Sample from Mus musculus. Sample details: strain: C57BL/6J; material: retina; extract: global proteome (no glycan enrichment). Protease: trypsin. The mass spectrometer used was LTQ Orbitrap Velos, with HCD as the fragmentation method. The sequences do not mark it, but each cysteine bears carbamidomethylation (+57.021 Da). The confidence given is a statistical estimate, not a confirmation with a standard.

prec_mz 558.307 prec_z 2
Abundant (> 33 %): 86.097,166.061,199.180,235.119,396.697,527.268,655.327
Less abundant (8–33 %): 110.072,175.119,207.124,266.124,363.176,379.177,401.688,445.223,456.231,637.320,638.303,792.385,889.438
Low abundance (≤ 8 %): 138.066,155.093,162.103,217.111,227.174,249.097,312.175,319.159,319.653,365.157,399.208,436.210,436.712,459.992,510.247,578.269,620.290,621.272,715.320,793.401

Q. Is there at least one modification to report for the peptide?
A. No, none to report.

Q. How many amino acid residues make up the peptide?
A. Peptide length = 10 residues.

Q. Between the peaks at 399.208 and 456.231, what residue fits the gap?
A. The observed gap, 57.023, agrees with the residue mass of glycine (G), 57.021.

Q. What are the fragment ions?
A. 86.097 L/I immonium | 110.072 H immonium | 175.119 y1 | 199.180 a2 | 207.124 int PH-CO | 227.174 b2 | 235.119 int PH | 266.124 int HQ | 312.175 y2 | 319.159 y6-H2O++ | 319.653 y6-NH3++ | 363.176 int PHQ | 396.697 y7++ | 399.208 y3 | 436.712 y8-NH3++ | 445.223 y8++ | 456.231 y4 | 510.247 y5-NH3 | 527.268 y5 | 578.269 int PHQAGS | 637.320 y6-H2O | 638.303 y6-NH3 | 655.327 y6 | 792.385 y7 | 889.438 y8

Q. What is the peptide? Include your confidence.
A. LIPHQAGSHR
Match probability: 0.99

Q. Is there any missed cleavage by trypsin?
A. None.

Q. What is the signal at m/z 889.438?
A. m/z 889.438 is identified as y8, representing the last 8 residues (PHQAGSHR), charge 1+.

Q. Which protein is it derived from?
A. Gamma-crystallin C (Crygc, A3RLD5), residues 81 to 90.

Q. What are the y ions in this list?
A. y1, y2, y3, y4, y5, y6, y7 and y8.